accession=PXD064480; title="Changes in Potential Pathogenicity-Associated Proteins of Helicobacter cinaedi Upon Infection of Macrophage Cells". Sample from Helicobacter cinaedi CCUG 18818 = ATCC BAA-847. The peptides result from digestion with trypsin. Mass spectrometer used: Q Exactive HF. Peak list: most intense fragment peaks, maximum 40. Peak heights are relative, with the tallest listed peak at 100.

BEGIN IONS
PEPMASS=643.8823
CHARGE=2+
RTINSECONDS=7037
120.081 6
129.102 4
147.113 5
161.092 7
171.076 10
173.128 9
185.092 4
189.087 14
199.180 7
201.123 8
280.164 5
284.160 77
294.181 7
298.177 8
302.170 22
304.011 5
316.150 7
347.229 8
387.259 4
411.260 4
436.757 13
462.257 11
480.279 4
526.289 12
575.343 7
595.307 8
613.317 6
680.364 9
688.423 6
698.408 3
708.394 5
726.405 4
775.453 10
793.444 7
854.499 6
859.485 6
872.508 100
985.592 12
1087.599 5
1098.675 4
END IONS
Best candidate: TSLLPSLLDSIK
Posterior probability: 99%
Runners-up: none
Monoisotopic mass: 1285.7493 Da
Precursor error: +0.6 ppm
Explained intensity: 83%
Bond coverage: 9 of 11
Neutral mass: 1285.750 Da
Stretches of unproven order: T1-S2, S10-I11
Ion assignments: y1-H2O 129.102, y1 147.113, a2 161.092, b2-H2O 171.076, int(SL-CO) 173.128, int(PS) 185.092, b2 189.087, int(SL) 201.123, int(LPS-H2O) 280.164, b3-H2O 284.160, int(LPS) 298.177, b3 302.170, int(LDS) 316.150, y3 347.229, int(SLLP) 411.260, y8^2+ 436.757, y4 462.257, int(PSLLD) 526.289, y5 575.343, int(PSLLDS) 613.317, y6 688.423, y7 775.453, y8-H2O 854.499, y8 872.508, y9 985.592, y10 1098.675